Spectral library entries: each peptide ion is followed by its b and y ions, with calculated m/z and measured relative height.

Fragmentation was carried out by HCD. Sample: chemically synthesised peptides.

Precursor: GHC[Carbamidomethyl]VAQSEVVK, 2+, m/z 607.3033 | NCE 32
<pre>
147.113 (0.250) (y1)
195.088 (1.000) (b2)
246.181 (0.201) (y2)
345.250 (0.070) (y3)
355.118 (0.390) (b3)
435.182 (0.028) (b8^2+)
454.187 (0.118) (b4)
474.292 (0.038) (y4)
484.716 (0.016) (b9^2+)
525.224 (0.098) (b5)
561.324 (0.088) (y5)
578.793 (0.153) (y10^2+)
653.282 (0.098) (b6)
689.383 (0.080) (y6)
740.314 (0.061) (b7)
760.420 (0.318) (y7)
859.488 (0.293) (y8)
869.357 (0.139) (b8)
968.425 (0.169) (b9)
1019.519 (0.619) (y9)
1067.494 (0.056) (b10)
</pre>

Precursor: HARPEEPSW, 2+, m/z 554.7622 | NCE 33
<pre>
205.097 (0.532) (y1)
209.103 (0.146) (b2)
292.129 (0.221) (y2)
296.154 (0.058) (b5^2+)
360.675 (0.299) (b6^2+)
365.204 (0.153) (b3)
389.182 (0.345) (y3)
409.201 (0.707) (b7^2+)
452.717 (0.451) (b8^2+)
591.300 (0.194) (b5)
720.342 (1.000) (b6)
744.320 (0.029) (y6)
817.395 (0.028) (b7)
900.421 (0.188) (y7)
904.427 (0.378) (b8)
971.458 (0.370) (y8)
</pre>

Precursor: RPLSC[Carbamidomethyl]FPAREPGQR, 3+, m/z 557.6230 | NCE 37
<pre>
175.119 (0.491) (y1)
229.130 (0.042) (y4^2+)
254.161 (0.023) (b2)
303.178 (0.031) (y2)
360.199 (0.048) (y3)
367.245 (0.037) (b3)
454.277 (0.087) (b4)
455.746 (0.055) (y8^2+)
457.252 (0.793) (y4)
529.281 (0.088) (y9^2+)
543.287 (0.229) (b9^2+)
586.294 (0.226) (y5)
607.809 (0.225) (b10^2+)
609.296 (0.044) (y10^2+)
614.308 (0.410) (b5)
652.812 (0.250) (y11^2+)
684.846 (0.179) (b12^2+)
709.354 (0.213) (y12^2+)
748.875 (0.225) (b13^2+)
757.880 (1.000) (y13^2+)
761.376 (0.247) (b6)
858.429 (0.023) (b7)
910.485 (0.024) (y8)
929.466 (0.076) (b8)
</pre>

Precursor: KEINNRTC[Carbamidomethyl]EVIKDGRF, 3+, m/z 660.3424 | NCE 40
<pre>
166.086 (0.112) (y1)
258.145 (0.066) (b2)
311.669 (0.033) (y5^2+)
322.187 (0.039) (y2)
371.229 (0.047) (b3)
379.209 (1.000) (y3)
494.236 (0.193) (y4)
508.751 (0.026) (b8^2+)
573.272 (0.067) (b9^2+)
622.331 (0.260) (y5)
622.806 (0.035) (b10^2+)
690.856 (0.025) (y11^2+)
735.415 (0.197) (y6)
747.878 (0.058) (y12^2+)
804.899 (0.153) (y13^2+)
834.483 (0.105) (y7)
861.441 (0.320) (y14^2+)
925.963 (0.274) (y15^2+)
963.526 (0.041) (y8)
1123.556 (0.051) (y9)
1145.537 (0.064) (b9)
1224.604 (0.041) (y10)
1357.689 (0.022) (b11)
</pre>

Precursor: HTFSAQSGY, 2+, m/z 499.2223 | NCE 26
<pre>
182.081 (1.000) (y1)
239.103 (0.591) (y2)
272.629 (0.026) (b5^2+)
326.135 (0.395) (y3)
336.659 (0.122) (b6^2+)
380.175 (0.061) (b7^2+)
386.182 (0.066) (b3)
408.685 (0.020) (b8^2+)
454.193 (0.032) (y4)
473.214 (0.099) (b4)
525.230 (0.015) (y5)
544.251 (0.330) (b5)
612.262 (0.011) (y6)
672.310 (0.727) (b6)
759.331 (0.385) (y7)
759.342 (0.385) (b7)
816.363 (0.520) (b8)
</pre>

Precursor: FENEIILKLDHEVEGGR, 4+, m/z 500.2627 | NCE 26
<pre>
175.119 (0.020) (y1)
259.140 (0.008) (y5^2+)
277.118 (0.285) (b2)
289.162 (0.118) (y3)
323.661 (0.006) (y6^2+)
380.532 (0.007) (y10^3+)
391.161 (0.027) (b3)
392.191 (0.075) (y7^2+)
418.204 (0.213) (y4)
449.704 (0.034) (y8^2+)
451.578 (0.040) (b11^3+)
455.921 (0.057) (y12^3+)
493.616 (0.095) (y13^3+)
494.279 (0.058) (b8^2+)
494.593 (0.118) (b12^3+)
506.246 (0.146) (y9^2+)
517.273 (0.232) (y5)
520.204 (0.073) (b4)
527.615 (0.036) (b13^3+)
536.630 (0.077) (y14^3+)
570.294 (0.226) (y10^2+)
570.630 (0.021) (b14^3+)
574.644 (1.000) (y15^3+)
608.335 (0.007) (b10^2+)
617.658 (0.477) (y16^3+)
626.836 (0.378) (y11^2+)
633.288 (0.057) (b5)
646.315 (0.096) (y6)
676.864 (0.064) (b11^2+)
683.378 (0.446) (y12^2+)
739.920 (0.302) (y13^2+)
741.385 (0.036) (b12^2+)
746.372 (0.020) (b6)
783.374 (0.041) (y7)
804.441 (0.099) (y14^2+)
898.401 (0.022) (y8)
1011.485 (0.023) (y9)
1139.580 (0.008) (y10)
</pre>

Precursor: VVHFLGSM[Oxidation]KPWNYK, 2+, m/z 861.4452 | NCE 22
<pre>
147.113 (0.181) (y1)
336.203 (0.309) (b3)
483.271 (0.227) (b4)
596.355 (0.326) (b5)
707.351 (0.427) (y5)
762.377 (1.000) (y12^2+)
788.392 (0.273) (b13^2+)
1015.539 (0.230) (b9)
1126.535 (0.361) (y9)
1239.619 (0.278) (y10)
1386.688 (0.255) (y11)
1412.714 (0.158) (b12)
</pre>

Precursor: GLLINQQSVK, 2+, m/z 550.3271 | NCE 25
<pre>
147.113 (0.174) (y1)
171.113 (0.228) (b2)
246.181 (0.048) (y2)
284.197 (0.705) (b3)
333.213 (0.092) (y3)
397.281 (0.167) (b4)
408.732 (0.122) (y7^2+)
461.272 (0.099) (y4)
465.274 (0.426) (y8^2+)
589.330 (0.121) (y5)
703.373 (1.000) (y6)
816.457 (0.675) (y7)
929.541 (0.308) (y8)
</pre>

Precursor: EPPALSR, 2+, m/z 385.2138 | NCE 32
<pre>
175.119 (0.124) (y1)
227.103 (0.013) (b2)
262.151 (0.165) (y2)
272.166 (0.187) (y5^2+)
320.692 (0.039) (y6^2+)
375.235 (0.204) (y3)
446.272 (0.362) (y4)
543.325 (1.000) (y5)
640.378 (0.004) (y6)
</pre>

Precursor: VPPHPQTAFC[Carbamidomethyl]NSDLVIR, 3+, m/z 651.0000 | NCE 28
<pre>
175.119 (0.307) (y1)
197.128 (0.261) (b2)
288.203 (0.245) (y2)
328.679 (0.025) (b6^2+)
379.203 (0.070) (b7^2+)
387.271 (0.307) (y3)
408.732 (0.023) (y7^2+)
414.722 (0.115) (b8^2+)
431.240 (0.207) (b4)
488.256 (0.044) (b9^2+)
488.748 (0.240) (y8^2+)
500.355 (0.513) (y4)
528.293 (0.025) (b5)
562.282 (0.137) (y9^2+)
568.271 (0.031) (b10^2+)
615.382 (0.595) (y5)
625.293 (0.094) (b11^2+)
656.352 (0.099) (b6)
668.809 (0.072) (b12^2+)
702.414 (0.702) (y6)
726.322 (0.106) (b13^2+)
757.399 (0.100) (b7)
760.880 (0.282) (y13^2+)
782.864 (0.035) (b14^2+)
816.457 (1.000) (y7)
828.436 (0.552) (b8)
877.936 (0.461) (y15^2+)
926.462 (0.450) (y16^2+)
975.505 (0.434) (b9)
976.488 (0.788) (y8)
1123.556 (0.272) (y9)
1135.535 (0.092) (b10)
1194.594 (0.032) (y10)
1295.641 (0.041) (y11)
1520.753 (0.089) (y13)
</pre>

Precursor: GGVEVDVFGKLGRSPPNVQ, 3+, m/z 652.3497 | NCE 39
<pre>
115.050 (0.069) (b2)
147.076 (1.000) (y1)
214.119 (0.510) (b3)
246.145 (0.159) (y2)
343.161 (0.406) (b4)
442.230 (0.076) (b5)
457.241 (0.041) (y4)
554.293 (0.197) (y5)
557.257 (0.113) (b6)
641.325 (0.028) (y6)
650.362 (0.038) (y12^2+)
656.325 (0.087) (b7)
798.431 (0.092) (b16^2+)
854.448 (0.208) (y8)
855.452 (0.150) (b17^2+)
871.465 (0.060) (y16^2+)
967.532 (0.268) (y9)
1095.627 (0.053) (y10)
1101.594 (0.045) (b11)
1152.648 (0.240) (y11)
1299.717 (0.158) (y12)
</pre>

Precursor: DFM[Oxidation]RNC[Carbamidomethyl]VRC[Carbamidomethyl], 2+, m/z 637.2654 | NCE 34
<pre>
179.048 (0.857) (y1)
263.103 (0.160) (b2)
335.150 (0.159) (y2)
410.138 (0.015) (b3)
420.660 (0.018) (b6^2+)
432.700 (0.113) (y6^2+)
434.218 (0.100) (y3)
506.218 (0.029) (y7^2+)
548.245 (1.000) (b8^2+)
579.752 (0.448) (y8^2+)
594.249 (0.141) (y4)
680.282 (0.027) (b5)
708.292 (0.236) (y5)
840.313 (0.017) (b6)
939.381 (0.021) (b7)
1158.496 (0.025) (y8)
</pre>

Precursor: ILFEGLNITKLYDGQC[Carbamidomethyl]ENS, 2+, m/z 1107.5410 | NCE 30
<pre>
106.050 (0.012) (y1)
220.093 (0.150) (y2)
227.175 (1.000) (b2)
349.135 (0.033) (y3)
374.244 (0.221) (b3)
503.286 (0.135) (b4)
509.166 (0.326) (y4)
560.308 (0.306) (b5)
637.225 (0.027) (y5)
673.392 (0.142) (b6)
694.246 (0.042) (y6)
787.435 (0.313) (b7)
789.432 (0.036) (b14^2+)
809.273 (0.068) (y7)
853.462 (0.034) (b15^2+)
900.519 (0.260) (b8)
972.336 (0.064) (y8)
1001.567 (0.081) (b9)
1085.420 (0.063) (y9)
1129.662 (0.066) (b10)
1213.515 (0.152) (y10)
1242.746 (0.238) (b11)
1314.563 (0.267) (y11)
1405.809 (0.135) (b12)
1427.647 (0.076) (y12)
1520.836 (0.123) (b13)
1705.916 (0.034) (b15)
1711.796 (0.057) (y15)
</pre>

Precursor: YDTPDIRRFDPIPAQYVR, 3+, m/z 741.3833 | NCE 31
<pre>
175.119 (0.055) (y1)
279.098 (0.029) (b2)
367.203 (0.022) (y6^2+)
380.145 (0.013) (b3)
509.259 (0.009) (b8^2+)
565.309 (0.005) (y4)
582.793 (0.004) (b9^2+)
636.346 (0.035) (y5)
640.307 (1.000) (b10^2+)
681.370 (0.010) (y11^2+)
745.375 (0.016) (b12^2+)
815.962 (0.007) (y13^2+)
873.476 (0.004) (y14^2+)
893.450 (0.014) (b15^2+)
922.002 (0.005) (y15^2+)
943.536 (0.521) (y8)
974.981 (0.008) (b16^2+)
1024.515 (0.008) (b17^2+)
</pre>